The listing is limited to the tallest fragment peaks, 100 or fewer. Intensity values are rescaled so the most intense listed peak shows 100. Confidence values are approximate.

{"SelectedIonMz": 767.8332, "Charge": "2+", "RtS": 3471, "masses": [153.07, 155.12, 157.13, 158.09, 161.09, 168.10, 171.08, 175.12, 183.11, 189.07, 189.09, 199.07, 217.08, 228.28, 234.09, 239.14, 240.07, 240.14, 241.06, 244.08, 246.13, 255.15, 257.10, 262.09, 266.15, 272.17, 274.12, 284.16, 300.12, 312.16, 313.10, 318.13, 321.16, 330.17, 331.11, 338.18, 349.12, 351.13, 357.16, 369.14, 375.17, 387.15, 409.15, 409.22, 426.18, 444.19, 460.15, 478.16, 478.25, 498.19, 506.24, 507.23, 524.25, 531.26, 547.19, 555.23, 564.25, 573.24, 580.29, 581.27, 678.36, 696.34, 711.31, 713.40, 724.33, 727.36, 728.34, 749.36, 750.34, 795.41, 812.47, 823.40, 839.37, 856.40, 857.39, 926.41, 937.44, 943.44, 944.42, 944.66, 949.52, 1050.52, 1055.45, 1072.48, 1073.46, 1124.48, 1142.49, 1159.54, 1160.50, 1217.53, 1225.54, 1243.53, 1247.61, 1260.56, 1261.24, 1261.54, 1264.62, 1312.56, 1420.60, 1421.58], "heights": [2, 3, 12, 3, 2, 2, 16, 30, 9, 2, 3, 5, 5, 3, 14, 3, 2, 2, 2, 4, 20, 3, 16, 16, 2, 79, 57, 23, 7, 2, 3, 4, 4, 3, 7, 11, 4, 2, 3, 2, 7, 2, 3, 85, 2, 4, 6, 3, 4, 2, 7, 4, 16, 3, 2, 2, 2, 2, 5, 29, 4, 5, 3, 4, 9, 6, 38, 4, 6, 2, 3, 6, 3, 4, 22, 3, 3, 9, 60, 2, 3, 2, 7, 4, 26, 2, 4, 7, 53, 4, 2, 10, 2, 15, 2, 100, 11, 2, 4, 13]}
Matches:
  IC[Carbamidomethyl]TSESEFGN[Deamidated]AYR - confident, 99%
Modified residues: carbamidomethylation on C2 and deamidation on N10; Elemental formula: C64H95N17O25S; Calculated mass: 1533.6406 Da; Cleavages seen: 12 of 12; Observed mass: 1533.652 Da
Fragment assignments: 1261.54 (y11) | 409.22 (y3) | 944.42 (y8) | 274.12 (b2) | 1160.50 (y10) | 728.34 (y6) | 175.12 (y1) | 581.27 (y5) | 1073.46 (y9) | 857.39 (y7) | 246.13 (a2) | 171.08 (internal TS-H2O) | 262.09 (internal C[Carbamidomethyl]T) | 524.25 (y4) | 234.09 (internal C[Carbamidomethyl]T-CO) | 1421.58 (y12) | 338.18 (y2) | 1243.53 (y11-H2O) | 331.11 (internal C[Carbamidomethyl]TS-H2O) | 506.24 (y4-H2O) | 300.12 (internal TSE-H2O) | 375.17 (b3) | 1055.45 (y9-H2O) | 199.07 (internal SE-H2O) | 217.08 (internal SE) | 1142.49 (y10-H2O) | 321.16 (y2-NH3) | 318.13 (internal TSE) | 507.23 (y4-NH3) | 244.08 (internal C[Carbamidomethyl]T-H2O) | 444.19 (b4-H2O) | 349.12 (internal C[Carbamidomethyl]TS) | 478.16 (internal C[Carbamidomethyl]TSE) | 158.09 (y1-NH3) | 839.37 (y7-H2O) | 189.09 (internal TS) | 926.41 (y8-H2O) | 711.31 (y6-NH3) | 357.16 (b3-H2O) | 573.24 (b5-H2O) | 161.09 (internal TS-CO) | 564.25 (y5-NH3)

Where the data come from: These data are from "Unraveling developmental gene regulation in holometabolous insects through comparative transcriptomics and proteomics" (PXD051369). In terms of species, the sample is from Bombyx mori. enzyme=trypsin. Instrument: Orbitrap Exploris 480 (fragmentation by HCD).